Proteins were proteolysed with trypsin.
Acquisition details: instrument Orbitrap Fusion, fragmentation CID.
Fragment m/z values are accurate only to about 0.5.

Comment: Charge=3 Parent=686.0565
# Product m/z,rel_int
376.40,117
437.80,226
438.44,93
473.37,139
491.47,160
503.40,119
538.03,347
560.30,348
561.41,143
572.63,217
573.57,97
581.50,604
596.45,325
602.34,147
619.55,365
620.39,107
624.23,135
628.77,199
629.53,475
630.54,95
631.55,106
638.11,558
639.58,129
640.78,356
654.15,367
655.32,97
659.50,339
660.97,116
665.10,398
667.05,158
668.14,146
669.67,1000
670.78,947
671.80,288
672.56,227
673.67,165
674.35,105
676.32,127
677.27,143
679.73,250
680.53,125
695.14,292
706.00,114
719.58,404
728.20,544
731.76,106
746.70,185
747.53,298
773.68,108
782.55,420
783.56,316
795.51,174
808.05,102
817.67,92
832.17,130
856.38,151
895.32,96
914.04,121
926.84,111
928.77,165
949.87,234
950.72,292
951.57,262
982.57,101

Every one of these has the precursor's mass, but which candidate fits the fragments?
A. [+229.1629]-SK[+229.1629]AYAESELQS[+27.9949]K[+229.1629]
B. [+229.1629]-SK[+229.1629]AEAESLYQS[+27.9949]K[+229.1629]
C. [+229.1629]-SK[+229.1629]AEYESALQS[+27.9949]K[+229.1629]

Answer: B
The matched b and y ions number 6 for A, 14 for B and 7 for C.

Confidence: 0.90
Marked peaks: 581.50 b(7)++, 638.11 b(8)++, 782.55 y(4), 719.58 b(9)++, 619.55 y(3), 538.03 b(6)++, 437.80 b(4)++, 602.34 y(3)-NH3, 473.37 b(5)++ or y(2)-H2O, 376.40 y(1), 620.39 y(3) iso1, 674.35 b(2), 982.57 y(6), 895.32 y(5)